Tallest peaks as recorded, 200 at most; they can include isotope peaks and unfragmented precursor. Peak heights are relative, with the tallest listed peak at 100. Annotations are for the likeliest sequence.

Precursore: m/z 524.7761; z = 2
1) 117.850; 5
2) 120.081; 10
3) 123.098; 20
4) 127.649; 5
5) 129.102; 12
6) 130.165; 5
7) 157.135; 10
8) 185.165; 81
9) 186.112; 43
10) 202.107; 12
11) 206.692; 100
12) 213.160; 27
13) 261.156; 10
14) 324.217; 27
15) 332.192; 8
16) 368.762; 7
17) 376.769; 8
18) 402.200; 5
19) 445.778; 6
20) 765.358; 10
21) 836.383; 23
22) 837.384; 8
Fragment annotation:
y(2) +NK 261.156
y(3) +A 332.192
y(7) 765.358
y(8) +A 836.383
b(2) +IV 213.160
y(1)-18 129.102
a(2) 185.165
imm F 120.081
y(8) 13C 837.384
Proposed sequence: IVANGDFANK, high
Molecular formula: C46H73N13O15 | Bonds covered: 4 of 9 | Protein's organism: Pyrococcus furiosus | Observed mass: 1047.538 Da | Residues the ladder does not order: I1-V2, N4-F7, N9-K10

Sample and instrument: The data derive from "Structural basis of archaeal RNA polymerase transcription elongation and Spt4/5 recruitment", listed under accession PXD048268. In terms of species, the sample is from Pyrococcus furiosus. Sample details: strain: HisOnly; material: His-tag affinity eluate from cell lysate; genotype: plasmid expressing 6xHis-tag only; treatment: pulldown bait: His-tag only (control); time: 12 hours growth; medium: half-strength SME with yeast extract, peptone, pyruvate; setting: 95 °C, anaerobic. The peptides result from digestion with trypsin. Instrument used: Q Exactive HF.